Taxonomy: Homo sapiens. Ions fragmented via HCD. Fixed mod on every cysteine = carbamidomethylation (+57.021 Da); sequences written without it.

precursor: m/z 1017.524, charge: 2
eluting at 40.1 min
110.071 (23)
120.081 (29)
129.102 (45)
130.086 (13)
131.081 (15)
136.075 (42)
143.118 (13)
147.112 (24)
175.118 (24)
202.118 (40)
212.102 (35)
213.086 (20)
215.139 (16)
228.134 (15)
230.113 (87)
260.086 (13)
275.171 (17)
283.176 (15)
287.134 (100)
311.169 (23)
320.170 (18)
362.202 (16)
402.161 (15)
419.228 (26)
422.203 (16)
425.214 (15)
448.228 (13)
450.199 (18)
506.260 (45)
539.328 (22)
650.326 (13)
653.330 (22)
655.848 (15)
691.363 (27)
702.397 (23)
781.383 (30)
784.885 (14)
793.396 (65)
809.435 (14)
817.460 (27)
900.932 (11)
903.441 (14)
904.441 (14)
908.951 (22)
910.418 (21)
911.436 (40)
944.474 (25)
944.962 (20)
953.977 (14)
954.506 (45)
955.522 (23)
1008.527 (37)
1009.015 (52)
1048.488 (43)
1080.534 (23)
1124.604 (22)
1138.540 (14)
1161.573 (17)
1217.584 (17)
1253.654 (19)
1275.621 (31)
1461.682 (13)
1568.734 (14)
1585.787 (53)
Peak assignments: 147.112 -> y1 | 275.171 -> y3 | 362.202 -> y4 | 419.228 -> y5 | 506.260 -> y6 | 653.330 -> y7 | 781.383 -> y9 | 910.418 -> y10 | 1080.534 -> y12 | 1217.584 -> y13 | 320.170 -> b2 | 817.460 -> b7 | 954.506 -> b8 | 1124.604 -> b10 | 1253.654 -> b11 | 655.848 -> b12²⁺ | 691.363 -> b13²⁺ | 908.951 -> b18²⁺ | 944.474 -> b19²⁺ | 129.102 -> y1-H2O | 130.086 -> y1-NH3 | 1008.527 -> parent-H2O²⁺ | 1009.015 -> parent-NH3²⁺ | 110.071 -> immonium H | 120.081 -> immonium F | 136.075 -> immonium Y
Hits:
1. RYPSLSLHGIEGAFSGSGAK (confidence 99%)
Calculated monoisotopic mass: 2033.0330 Da
Protein match: Cytosolic non-specific dipeptidase (CNDP2, Q96KP4)
Position in protein: 310-329
Protein's organism: Homo sapiens
Residues whose order the peaks leave open: R1-Y2, P3-L7, G9-I10